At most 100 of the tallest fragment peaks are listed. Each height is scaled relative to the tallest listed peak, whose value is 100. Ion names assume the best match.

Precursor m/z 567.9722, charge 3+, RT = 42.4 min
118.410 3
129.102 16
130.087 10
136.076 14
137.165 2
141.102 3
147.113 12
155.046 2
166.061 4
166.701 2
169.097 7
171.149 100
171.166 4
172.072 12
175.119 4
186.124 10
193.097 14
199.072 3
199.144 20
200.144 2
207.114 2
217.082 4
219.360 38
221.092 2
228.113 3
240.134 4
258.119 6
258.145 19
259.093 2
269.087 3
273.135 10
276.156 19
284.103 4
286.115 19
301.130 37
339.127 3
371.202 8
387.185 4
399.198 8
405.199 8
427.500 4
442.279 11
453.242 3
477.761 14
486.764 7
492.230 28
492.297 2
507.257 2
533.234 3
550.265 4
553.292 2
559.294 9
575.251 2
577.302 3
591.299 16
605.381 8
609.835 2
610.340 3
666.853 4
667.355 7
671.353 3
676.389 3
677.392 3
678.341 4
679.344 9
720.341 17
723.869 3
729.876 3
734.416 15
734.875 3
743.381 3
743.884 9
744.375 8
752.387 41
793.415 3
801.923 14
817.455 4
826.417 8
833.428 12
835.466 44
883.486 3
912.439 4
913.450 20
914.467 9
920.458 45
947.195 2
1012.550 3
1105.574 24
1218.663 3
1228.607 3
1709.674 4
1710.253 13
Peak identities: {"y1-H2O": 129.10, "y1-NH3": 130.09, "y1": 147.11, "a2": 171.15, "internal-GN": 172.07, "internal-SE-H2O": 199.07, "b2": 199.14, "internal-SE": 217.08, "y2-H2O": 258.15, "internal-EE": 259.09, "y2": 276.16, "internal-GNN": 286.12, "y3-H2O": 387.19, "internal-GNNL": 399.20, "y3": 405.20, "y4": 492.23, "y9^2+": 553.29, "y5": 591.30, "y10^2+": 609.84, "y11^2+": 666.85, "y6": 720.34, "y12^2+": 723.87, "y13-H2O^2+": 743.38, "y13^2+": 752.39, "y14-NH3^2+": 793.42, "y14^2+": 801.92, "y7": 833.43, "y8": 920.46, "y9": 1105.57, "y10": 1218.66}
Best candidate: VVGNNLK[+57.0215]SLEVSEEK
Conf.: probable, 90%
Chemical formula: C72H124N20O27 | Theoretical neutral mass: 1700.8945 Da | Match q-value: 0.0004 | Precursor neutral mass: 1700.895 Da

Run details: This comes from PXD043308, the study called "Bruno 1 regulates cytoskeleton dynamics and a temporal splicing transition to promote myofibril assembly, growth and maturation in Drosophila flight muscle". Source organism: Drosophila melanogaster. Sample details: material: flight muscle. Digestion of the proteins employed trypsin. Instrument: Q Exactive HF; fragmentation: HCD.